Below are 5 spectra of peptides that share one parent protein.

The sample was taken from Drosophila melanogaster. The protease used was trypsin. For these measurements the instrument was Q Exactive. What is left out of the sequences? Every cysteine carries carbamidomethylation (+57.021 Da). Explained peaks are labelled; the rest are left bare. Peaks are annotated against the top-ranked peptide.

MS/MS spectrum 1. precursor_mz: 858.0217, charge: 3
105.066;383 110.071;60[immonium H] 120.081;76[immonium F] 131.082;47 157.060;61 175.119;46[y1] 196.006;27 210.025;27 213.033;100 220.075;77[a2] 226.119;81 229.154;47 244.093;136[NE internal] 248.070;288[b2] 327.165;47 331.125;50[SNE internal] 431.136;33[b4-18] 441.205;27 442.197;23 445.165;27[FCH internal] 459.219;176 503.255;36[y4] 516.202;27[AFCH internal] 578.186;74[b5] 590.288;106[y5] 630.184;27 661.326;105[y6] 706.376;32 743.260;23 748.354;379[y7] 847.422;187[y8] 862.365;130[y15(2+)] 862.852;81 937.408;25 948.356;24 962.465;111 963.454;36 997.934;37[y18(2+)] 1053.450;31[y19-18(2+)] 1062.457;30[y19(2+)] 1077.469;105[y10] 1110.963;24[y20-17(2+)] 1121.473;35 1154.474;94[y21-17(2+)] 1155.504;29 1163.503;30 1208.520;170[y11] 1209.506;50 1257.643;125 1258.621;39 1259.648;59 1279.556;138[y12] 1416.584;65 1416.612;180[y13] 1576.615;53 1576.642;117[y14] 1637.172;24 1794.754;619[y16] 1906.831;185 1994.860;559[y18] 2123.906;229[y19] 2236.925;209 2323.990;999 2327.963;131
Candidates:
- SCSNESLAFCHAMDDVSASAQER	99%

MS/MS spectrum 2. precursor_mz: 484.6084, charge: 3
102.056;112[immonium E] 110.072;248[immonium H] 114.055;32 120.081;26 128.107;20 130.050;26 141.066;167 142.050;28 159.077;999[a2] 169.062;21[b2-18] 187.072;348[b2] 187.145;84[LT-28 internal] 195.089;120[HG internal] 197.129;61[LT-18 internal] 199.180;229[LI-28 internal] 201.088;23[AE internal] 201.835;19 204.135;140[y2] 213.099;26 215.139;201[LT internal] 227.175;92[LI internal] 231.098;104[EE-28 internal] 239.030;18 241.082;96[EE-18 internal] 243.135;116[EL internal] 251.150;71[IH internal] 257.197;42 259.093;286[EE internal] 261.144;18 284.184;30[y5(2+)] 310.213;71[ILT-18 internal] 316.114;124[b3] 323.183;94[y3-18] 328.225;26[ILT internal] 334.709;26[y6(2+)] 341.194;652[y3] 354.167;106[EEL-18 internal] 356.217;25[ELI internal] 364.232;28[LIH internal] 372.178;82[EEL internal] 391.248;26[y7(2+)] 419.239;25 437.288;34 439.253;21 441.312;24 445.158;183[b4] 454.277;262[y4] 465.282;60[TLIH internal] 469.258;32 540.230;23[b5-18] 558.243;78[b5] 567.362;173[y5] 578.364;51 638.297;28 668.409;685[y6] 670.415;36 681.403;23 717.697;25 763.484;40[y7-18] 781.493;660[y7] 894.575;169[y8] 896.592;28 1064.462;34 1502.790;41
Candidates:
- DAEELILTLIHGK	99%

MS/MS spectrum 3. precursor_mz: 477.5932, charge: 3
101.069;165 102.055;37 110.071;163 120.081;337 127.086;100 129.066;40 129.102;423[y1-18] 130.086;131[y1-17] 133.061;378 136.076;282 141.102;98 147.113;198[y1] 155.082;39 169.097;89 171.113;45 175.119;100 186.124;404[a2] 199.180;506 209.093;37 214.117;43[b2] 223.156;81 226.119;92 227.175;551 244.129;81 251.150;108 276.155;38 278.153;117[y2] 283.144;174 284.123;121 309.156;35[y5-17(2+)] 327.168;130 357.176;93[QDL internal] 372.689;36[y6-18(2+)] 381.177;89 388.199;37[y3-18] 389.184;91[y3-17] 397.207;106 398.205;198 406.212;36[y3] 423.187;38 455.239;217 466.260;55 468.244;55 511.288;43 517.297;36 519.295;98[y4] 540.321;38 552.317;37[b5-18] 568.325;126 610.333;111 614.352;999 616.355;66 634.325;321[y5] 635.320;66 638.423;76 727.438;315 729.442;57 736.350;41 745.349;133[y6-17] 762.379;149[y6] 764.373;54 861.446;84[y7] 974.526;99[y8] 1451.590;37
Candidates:
- NVDKLVQDLQMK	99%

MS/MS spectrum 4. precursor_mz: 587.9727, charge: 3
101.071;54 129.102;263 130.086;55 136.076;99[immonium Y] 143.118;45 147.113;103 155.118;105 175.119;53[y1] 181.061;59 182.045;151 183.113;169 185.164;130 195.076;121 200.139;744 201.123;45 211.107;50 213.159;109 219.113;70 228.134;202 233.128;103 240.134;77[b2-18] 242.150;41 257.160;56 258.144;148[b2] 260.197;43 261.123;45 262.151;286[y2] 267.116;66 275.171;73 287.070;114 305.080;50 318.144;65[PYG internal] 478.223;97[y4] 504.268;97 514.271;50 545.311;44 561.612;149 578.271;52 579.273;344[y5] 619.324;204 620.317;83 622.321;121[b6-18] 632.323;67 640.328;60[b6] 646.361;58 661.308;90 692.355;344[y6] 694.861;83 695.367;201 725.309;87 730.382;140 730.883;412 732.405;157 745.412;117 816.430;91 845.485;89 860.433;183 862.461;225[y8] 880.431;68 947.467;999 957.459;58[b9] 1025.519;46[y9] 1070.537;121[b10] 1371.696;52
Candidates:
- EKEPGVPYGILTTDSR	99%
Likely co-fragmented peptide: NLSDLQDELK (2+, m/z 587.80): y1 147.11, b2 228.13, y2 260.20, y4 504.27, y5 632.32, y6 745.41, y7 860.43, y8 947.47

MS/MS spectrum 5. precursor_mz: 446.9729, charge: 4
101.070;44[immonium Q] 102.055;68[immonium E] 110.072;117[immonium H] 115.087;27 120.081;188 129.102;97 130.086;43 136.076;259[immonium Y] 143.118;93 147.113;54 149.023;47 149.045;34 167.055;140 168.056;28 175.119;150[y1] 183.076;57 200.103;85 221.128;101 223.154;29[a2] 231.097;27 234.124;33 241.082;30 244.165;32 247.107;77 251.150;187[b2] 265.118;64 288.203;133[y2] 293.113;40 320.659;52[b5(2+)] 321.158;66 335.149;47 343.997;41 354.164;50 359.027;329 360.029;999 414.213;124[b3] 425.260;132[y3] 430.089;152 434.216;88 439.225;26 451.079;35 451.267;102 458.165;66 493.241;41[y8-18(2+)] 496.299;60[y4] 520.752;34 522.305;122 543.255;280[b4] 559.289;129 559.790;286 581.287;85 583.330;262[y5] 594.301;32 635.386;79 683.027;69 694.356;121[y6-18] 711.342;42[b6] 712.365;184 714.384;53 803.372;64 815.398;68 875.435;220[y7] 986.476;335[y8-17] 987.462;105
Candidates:
- LHYEPAAQYESAHLR	99%

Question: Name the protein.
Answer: Choline/carnitine acyltransferase domain-containing protein (Dmel\CG5265, Q9VEM4).

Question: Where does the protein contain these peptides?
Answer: EKEPGVPYGILTTDSR (248-263), DAEELILTLIHGK (306-318), NVDKLVQDLQMK (407-418), LHYEPAAQYESAHLR (452-466), SCSNESLAFCHAMDDVSASAQER (478-500).

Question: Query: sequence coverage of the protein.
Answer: 12% coverage, from 79 of 643 residues.